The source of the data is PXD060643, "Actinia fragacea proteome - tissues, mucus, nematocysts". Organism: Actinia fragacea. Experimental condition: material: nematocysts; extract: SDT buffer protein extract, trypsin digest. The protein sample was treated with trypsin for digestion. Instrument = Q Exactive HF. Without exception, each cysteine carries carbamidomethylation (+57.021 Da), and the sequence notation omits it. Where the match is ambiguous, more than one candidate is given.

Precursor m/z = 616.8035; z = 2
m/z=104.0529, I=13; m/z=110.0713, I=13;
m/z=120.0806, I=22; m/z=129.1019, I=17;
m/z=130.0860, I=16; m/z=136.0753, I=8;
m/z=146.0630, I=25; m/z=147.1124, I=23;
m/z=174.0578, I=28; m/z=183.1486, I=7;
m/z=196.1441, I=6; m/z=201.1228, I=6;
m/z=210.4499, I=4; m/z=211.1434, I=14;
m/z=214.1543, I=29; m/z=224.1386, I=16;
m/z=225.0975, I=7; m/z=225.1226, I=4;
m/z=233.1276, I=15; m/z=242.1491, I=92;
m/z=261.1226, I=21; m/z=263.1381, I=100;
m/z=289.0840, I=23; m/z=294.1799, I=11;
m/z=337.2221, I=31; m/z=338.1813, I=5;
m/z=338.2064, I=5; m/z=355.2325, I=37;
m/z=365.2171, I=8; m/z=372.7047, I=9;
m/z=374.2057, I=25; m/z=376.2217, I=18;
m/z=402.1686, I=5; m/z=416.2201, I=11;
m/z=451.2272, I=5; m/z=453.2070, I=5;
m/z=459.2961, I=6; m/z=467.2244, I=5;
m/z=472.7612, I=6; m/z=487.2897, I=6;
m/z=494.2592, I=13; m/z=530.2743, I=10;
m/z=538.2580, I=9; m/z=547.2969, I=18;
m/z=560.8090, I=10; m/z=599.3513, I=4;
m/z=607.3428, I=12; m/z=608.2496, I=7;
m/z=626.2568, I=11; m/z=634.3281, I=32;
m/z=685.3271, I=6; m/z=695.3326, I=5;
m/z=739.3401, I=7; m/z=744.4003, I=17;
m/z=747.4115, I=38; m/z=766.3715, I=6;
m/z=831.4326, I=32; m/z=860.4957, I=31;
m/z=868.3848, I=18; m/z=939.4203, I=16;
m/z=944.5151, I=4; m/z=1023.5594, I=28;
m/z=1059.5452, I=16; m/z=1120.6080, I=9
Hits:
1. [Acetyl]-MDLSHIEAFK 99%
Theoretical neutral mass: 1231.5907 Da
Intensity explained: 39%
Backbone bonds with an ion: 9 of 9
From protein: UTP--glucose-1-phosphate uridylyltransferase (LOC116294383, A0A6P8HQL2)
Position in protein: 1-10
Measured neutral mass: 1231.592 Da
Residues the ladder does not order: none
Fragment matches:
m/z=104.0529, I=13 = imm. M; m/z=110.0713, I=13 = imm. H;
m/z=120.0806, I=22 = imm. F; m/z=129.1019, I=17 = y1-H2O+;
m/z=130.0860, I=16 = y1-NH3+; m/z=136.0753, I=8 = unknown;
m/z=146.0630, I=25 = a1+; m/z=147.1124, I=23 = y1+;
m/z=174.0578, I=28 = b1+; m/z=183.1486, I=7 = unknown;
m/z=196.1441, I=6 = unknown; m/z=201.1228, I=6 = unknown;
m/z=210.4499, I=4 = unknown; m/z=211.1434, I=14 = unknown;
m/z=214.1543, I=29 = unknown; m/z=224.1386, I=16 = unknown;
m/z=225.0975, I=7 = unknown; m/z=225.1226, I=4 = unknown;
m/z=233.1276, I=15 = unknown; m/z=242.1491, I=92 = unknown;
m/z=261.1226, I=21 = unknown; m/z=263.1381, I=100 = unknown;
m/z=289.0840, I=23 = b2+; m/z=294.1799, I=11 = y2+;
m/z=337.2221, I=31 = unknown; m/z=338.1813, I=5 = int. LSH;
m/z=338.2064, I=5 = unknown; m/z=355.2325, I=37 = unknown;
m/z=365.2171, I=8 = y3+; m/z=372.7047, I=9 = y6++;
m/z=374.2057, I=25 = unknown; m/z=376.2217, I=18 = unknown;
m/z=402.1686, I=5 = b3+; m/z=416.2201, I=11 = y7++;
m/z=451.2272, I=5 = int. HIEA; m/z=453.2070, I=5 = int. DLSH;
m/z=459.2961, I=6 = unknown; m/z=467.2244, I=5 = int. SHIE;
m/z=472.7612, I=6 = y8++; m/z=487.2897, I=6 = unknown;
m/z=494.2592, I=13 = y4+; m/z=530.2743, I=10 = y9++;
m/z=538.2580, I=9 = unknown; m/z=547.2969, I=18 = unknown;
m/z=560.8090, I=10 = unknown; m/z=599.3513, I=4 = unknown;
m/z=607.3428, I=12 = y5+; m/z=608.2496, I=7 = b5-H2O+;
m/z=626.2568, I=11 = b5+; m/z=634.3281, I=32 = unknown;
m/z=685.3271, I=6 = unknown; m/z=695.3326, I=5 = unknown;
m/z=739.3401, I=7 = b6+; m/z=744.4003, I=17 = y6+;
m/z=747.4115, I=38 = unknown; m/z=766.3715, I=6 = unknown;
m/z=831.4326, I=32 = y7+; m/z=860.4957, I=31 = unknown;
m/z=868.3848, I=18 = b7+; m/z=939.4203, I=16 = b8+;
m/z=944.5151, I=4 = y8+; m/z=1023.5594, I=28 = unknown;
m/z=1059.5452, I=16 = y9+; m/z=1120.6080, I=9 = unknown
Probably co-isolated: IPYLISPAFGR, charge 2, m/z 617.35; its peaks: b2+ 211.1434, b3+ 374.2057, b4+ 487.2897, y5+ 547.2969, y6+ 634.3281, y7+ 747.4115, y8+ 860.4957, y9+ 1023.5594, y10+ 1120.6080